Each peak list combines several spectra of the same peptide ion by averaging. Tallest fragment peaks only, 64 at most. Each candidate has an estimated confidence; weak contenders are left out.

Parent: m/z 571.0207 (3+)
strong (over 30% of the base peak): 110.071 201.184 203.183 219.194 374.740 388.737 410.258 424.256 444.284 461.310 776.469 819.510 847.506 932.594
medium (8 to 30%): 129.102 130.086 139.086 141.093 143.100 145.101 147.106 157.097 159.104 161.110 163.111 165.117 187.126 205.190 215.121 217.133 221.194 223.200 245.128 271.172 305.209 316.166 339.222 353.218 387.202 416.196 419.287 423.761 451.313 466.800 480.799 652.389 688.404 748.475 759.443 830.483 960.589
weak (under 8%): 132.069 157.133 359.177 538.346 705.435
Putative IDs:
#1 [+304.2054]-RPFAAIVGGSK[+304.2054] | confident
Calculated monoisotopic mass: 1710.0402 Da
Bonds covered: 8 of 10
Marked peaks: 271.17 b2-NH3²⁺, 305.21 tag ion, 316.17 internal PFA, 353.22 b3²⁺, 387.20 internal PFAA, 388.74 b4²⁺, 424.26 b5²⁺, 451.31 y1, 461.31 b1, 480.80 b6²⁺, 538.35 y2, 652.39 y4, 688.40 b3-NH3, 705.44 b3, 748.48 a4, 759.44 b4-NH3, 776.47 b4, 819.51 a5, 830.48 b5-NH3, 847.51 b5, 932.59 a6, 960.59 b6

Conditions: Origin (species): Arabidopsis thaliana. Precursor fragmentation: HCD.